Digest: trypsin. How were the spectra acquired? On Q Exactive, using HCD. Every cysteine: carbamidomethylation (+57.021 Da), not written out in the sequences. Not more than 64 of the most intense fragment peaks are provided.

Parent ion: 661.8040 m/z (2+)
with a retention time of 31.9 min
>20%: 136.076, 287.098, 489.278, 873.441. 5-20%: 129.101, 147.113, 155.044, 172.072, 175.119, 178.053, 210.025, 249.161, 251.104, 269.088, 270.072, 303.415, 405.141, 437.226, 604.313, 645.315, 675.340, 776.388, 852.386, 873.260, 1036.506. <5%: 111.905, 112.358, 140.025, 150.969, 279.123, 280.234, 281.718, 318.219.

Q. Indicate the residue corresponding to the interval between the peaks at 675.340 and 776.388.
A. Taking the difference yields 101.048, in agreement with threonine (T), residue mass 101.048.

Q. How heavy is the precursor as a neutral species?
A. 1321.593 Da, from (m/z − 1.00728) × 2.

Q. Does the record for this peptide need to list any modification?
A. No, there is none to report.

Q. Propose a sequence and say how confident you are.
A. GNDYPTADGTGVR
Posterior probability: 0.99

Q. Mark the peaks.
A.
Y immonium 136.076
b2-NH3 155.044
b2 172.072
y1 175.119
b3-H2O 269.088
b3-NH3 270.072
b3 287.098
y9(2+) 437.226
y5 489.278
y7 675.340
y8 776.388
y9 873.441
y10 1036.506

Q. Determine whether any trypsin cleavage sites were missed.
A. No, none.

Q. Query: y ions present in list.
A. y1, y5, y7, y8, y9 and y10.

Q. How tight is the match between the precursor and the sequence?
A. Calc. m/z 661.8022, error +2.7 ppm.

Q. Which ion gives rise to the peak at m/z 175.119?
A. That's y1 at m/z 175.119, in other words the last residue (R), charge 1+.